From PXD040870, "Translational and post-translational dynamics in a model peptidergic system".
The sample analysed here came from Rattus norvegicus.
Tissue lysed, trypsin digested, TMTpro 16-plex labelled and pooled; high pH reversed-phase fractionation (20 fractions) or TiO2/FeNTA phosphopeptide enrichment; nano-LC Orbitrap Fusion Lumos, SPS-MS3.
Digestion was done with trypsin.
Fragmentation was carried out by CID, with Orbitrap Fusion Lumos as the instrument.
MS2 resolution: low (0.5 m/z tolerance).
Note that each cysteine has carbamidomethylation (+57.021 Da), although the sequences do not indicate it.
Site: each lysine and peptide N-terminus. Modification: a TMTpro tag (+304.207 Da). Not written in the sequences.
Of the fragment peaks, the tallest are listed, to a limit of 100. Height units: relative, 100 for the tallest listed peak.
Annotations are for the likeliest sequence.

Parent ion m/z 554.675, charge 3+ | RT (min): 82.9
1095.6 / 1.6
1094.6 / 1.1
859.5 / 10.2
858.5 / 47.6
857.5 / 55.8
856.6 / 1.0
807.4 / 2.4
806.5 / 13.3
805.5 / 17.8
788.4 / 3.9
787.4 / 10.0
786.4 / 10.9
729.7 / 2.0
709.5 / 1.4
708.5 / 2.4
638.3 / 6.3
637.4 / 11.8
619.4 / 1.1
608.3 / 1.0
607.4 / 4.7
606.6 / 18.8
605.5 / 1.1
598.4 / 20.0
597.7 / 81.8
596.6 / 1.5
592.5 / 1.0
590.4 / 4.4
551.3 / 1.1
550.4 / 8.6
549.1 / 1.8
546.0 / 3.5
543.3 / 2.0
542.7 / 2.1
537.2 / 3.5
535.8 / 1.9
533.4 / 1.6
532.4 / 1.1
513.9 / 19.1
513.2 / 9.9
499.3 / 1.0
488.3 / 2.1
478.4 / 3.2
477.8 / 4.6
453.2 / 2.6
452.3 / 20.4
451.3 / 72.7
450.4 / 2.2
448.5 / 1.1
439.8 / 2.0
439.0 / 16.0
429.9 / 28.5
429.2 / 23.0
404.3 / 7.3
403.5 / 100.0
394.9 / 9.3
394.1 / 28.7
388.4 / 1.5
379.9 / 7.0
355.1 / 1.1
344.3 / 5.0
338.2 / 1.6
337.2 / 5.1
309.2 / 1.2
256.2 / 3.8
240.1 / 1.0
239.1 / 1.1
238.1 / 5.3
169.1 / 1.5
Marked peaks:
ion	m/z
b_5^2	394.1
y_5^2	403.5
b_6^2	429.2
y_6^2	439.0
y_1	451.3
y_1+i	452.3
b_7^2	477.8
y_7^2	488.3
b_8^2	513.2
y_2	550.4
y_2+i	551.3
b_3	590.4
b_10-H2O^2	597.7
b_10^2	606.6
y_3	637.4
y_3+i	638.3
y_4	708.5
y_4+i	709.5
b_5	786.4
y_5	805.5
b_6	857.5
Leading candidate: DLGPVAPASVK (prob. 99%)
Monoisotopic mass: 1661.0009 Da; Explained intensity: 66%; Cleavages seen: 8 of 10; From protein: Microtubule-associated protein 6 (Map6, Q63560); Residues: 701-711; Species: Rattus norvegicus; Residues whose order the peaks leave open: D1-G3